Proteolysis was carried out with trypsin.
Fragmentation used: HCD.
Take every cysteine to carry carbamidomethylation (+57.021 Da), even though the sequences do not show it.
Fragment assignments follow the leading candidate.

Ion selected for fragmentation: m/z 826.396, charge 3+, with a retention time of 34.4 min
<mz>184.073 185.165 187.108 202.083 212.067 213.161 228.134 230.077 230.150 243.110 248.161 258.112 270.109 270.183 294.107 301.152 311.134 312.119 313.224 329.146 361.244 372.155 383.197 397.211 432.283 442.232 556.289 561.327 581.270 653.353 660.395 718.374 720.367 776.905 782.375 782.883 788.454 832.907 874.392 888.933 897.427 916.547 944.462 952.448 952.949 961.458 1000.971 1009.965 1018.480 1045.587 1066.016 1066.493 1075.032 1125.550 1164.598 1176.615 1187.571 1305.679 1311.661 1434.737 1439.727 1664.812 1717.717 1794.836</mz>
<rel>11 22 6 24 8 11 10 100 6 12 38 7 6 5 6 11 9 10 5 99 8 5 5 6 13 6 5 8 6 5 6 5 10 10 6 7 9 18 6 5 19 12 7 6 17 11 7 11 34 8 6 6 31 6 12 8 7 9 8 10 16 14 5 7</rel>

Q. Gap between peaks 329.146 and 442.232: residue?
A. Subtraction gives 113.086, which matches the residue mass of leucine or isoleucine (L/I) (113.084).

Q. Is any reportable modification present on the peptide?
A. No, there is none to report.

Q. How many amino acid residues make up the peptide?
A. Residue count: 21.

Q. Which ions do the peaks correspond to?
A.
b2 230.077
b3 329.146
y2 248.161
y17^2 1018.480
y18^2 1075.032
a2 202.083
VL-CO internal 185.165
y15^2 897.427
y14^2 832.907
y16-NH3^2 952.949
y14 1664.812
y4 432.283
y8 916.547
NQ internal 243.110
VL internal 213.161
a3 301.152
y17-NH3^2 1009.965
y16^2 961.458
LN internal 228.134
y12 1434.737
b3-NH3 312.119
y11 1305.679
y7 788.454
b3-H2O 311.134
y10 1176.615
y5 561.327
y3 361.244
y9 1045.587
b2-H2O 212.067
y13^2+i 782.883
y18-NH3^2 1066.493
y18-H2O^2 1066.016
y6 660.395
y16-H2O^2 952.448
b4 442.232
y13^2 782.375
y2-H2O 230.150
NQE internal 372.155

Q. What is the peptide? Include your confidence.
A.
- NDVLNQETEEEMEKQVEAITK (almost certain, 99%)

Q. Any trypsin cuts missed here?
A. Total missed: 1 (after K14).

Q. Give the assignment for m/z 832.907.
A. The signal at m/z 832.907 corresponds to y14^2, namely the last 14 residues (TEEEMEKQVEAITK), charge 2+.

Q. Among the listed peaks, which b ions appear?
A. b2, b3 and b4.

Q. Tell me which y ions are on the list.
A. y2, y3, y4, y5, y6, y7, y8, y9, y10, y11, y12, y13, y14, y15, y16, y17 and y18.